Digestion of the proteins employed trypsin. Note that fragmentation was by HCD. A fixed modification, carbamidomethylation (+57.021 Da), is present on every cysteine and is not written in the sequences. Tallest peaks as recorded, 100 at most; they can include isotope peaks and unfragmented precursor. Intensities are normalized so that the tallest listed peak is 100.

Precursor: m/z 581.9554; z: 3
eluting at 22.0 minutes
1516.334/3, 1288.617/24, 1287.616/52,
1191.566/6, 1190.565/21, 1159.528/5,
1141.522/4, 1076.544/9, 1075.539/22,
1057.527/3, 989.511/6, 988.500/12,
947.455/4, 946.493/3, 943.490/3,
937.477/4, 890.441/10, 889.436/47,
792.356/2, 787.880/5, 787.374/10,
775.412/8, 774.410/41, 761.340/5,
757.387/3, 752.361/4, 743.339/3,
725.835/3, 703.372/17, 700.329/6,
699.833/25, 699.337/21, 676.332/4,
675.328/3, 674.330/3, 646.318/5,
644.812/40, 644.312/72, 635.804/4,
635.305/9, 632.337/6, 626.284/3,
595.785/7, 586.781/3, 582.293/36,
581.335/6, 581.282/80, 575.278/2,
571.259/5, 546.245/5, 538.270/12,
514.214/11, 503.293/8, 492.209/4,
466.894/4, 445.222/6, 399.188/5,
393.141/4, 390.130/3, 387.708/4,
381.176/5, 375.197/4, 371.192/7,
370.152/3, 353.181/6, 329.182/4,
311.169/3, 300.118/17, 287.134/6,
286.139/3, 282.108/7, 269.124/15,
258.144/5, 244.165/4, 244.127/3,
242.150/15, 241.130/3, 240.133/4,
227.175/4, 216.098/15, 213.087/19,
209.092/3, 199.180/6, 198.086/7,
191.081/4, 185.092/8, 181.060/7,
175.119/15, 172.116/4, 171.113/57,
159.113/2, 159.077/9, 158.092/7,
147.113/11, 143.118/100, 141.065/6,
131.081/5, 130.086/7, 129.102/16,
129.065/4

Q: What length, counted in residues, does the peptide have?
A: Length: 17 residues.

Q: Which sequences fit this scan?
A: AVASQPDSVDAAERAEK (0.99)

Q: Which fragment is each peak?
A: 129.10 [y1-H2O], 130.09 [y1-NH3], 131.08 [int AS-CO], 141.07 [int AS-H2O], 143.12 [a2], 147.11 [y1], 159.08 [int AS], 171.11 [b2], 172.12 [b2 iso1], 185.09 [int PD-CO], 198.09 [int SQ-H2O], 213.09 [int PD], 216.10 [int SQ], 242.15 [b3], 258.14 [y2-H2O], 269.12 [int ASQ-H2O], 282.11 [int PDS-H2O], 286.14 [int VDA], 287.13 [int ASQ], 300.12 [int PDS], 311.17 [b4-H2O], 329.18 [b4], 387.71 [y7++], 399.19 [int PDSV], 445.22 [y8++], 503.29 [y4], 514.21 [int PDSVD], 538.27 [y10++], 586.78 [y11-H2O++], 595.79 [y11++], 632.34 [y5], 635.31 [y12-H2O++], 635.80 [y12-H2O++ iso1], 644.31 [y12++], 644.81 [y12++ iso1], 699.34 [b14++], 699.83 [y13-NH3++], 700.33 [y13-NH3++ iso1], 703.37 [y6], 743.34 [y14-NH3++], 757.39 [y7-NH3], 774.41 [y7], 775.41 [y7 iso1], 787.37 [y15++], 787.88 [y15++ iso1], 889.44 [y8], 890.44 [y8 iso1], 988.50 [y9], 989.51 [y9 iso1], 1057.53 [y10-H2O], 1075.54 [y10], 1076.54 [y10 iso1], 1190.57 [y11], 1191.57 [y11 iso1], 1287.62 [y12], 1288.62 [y12 iso1]